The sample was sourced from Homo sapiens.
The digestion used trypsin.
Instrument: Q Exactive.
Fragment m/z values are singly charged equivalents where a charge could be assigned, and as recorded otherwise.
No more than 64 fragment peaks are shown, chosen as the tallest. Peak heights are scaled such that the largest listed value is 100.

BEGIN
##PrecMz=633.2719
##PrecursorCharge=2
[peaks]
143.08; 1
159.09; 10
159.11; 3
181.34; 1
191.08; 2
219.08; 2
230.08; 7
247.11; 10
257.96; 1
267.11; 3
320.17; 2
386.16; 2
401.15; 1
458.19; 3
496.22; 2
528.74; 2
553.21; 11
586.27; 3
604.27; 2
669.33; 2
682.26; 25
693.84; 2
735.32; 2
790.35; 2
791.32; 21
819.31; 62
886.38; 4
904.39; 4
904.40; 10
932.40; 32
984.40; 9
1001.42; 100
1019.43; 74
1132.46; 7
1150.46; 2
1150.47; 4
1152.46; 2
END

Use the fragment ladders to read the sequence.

Given a precursor m/z of 633.2719 and a charge of 2+, the neutral mass equals 1264.529 Da.

b series from the N-terminal end, starting value H+ (1.007):
b2 230.08: +229.07 = possibly D + N
b4 553.21: +323.13 = possibly H + W
b5 682.26: +129.05 = E
b6 819.31: +137.05 = H
b7 932.40: +113.09 = L/I
b8 1019.43: +87.03 = S
b9 1150.47: +131.04 = M
How far from the last b ion to MH+ minus water? 97.06 = P

These singly charged ions give only part of the sequence: (229.07 Da)(323.13 Da)EHLSMP. L is written for L/I.

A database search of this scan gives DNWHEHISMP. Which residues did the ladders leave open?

- DN: calculated 229.070, observed 229.07
- WH: calculated 323.138, observed 323.13
Peptide mass: 1264.530 Da (calculated).

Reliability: 99%
Annotation: 159.09 (Imm-W), 191.08 (int SM-CO), 219.08 (int SM), 230.08 (b2), 247.11 (y2), 267.11 (int HE), 458.19 (b7-NH3²⁺), 553.21 (b4), 682.26 (b5), 791.32 (a6), 819.31 (b6), 904.40 (a7), 932.40 (b7), 1001.42 (b8-H2O), 1019.43 (b8), 1132.46 (b9-H2O), 1150.47 (b9)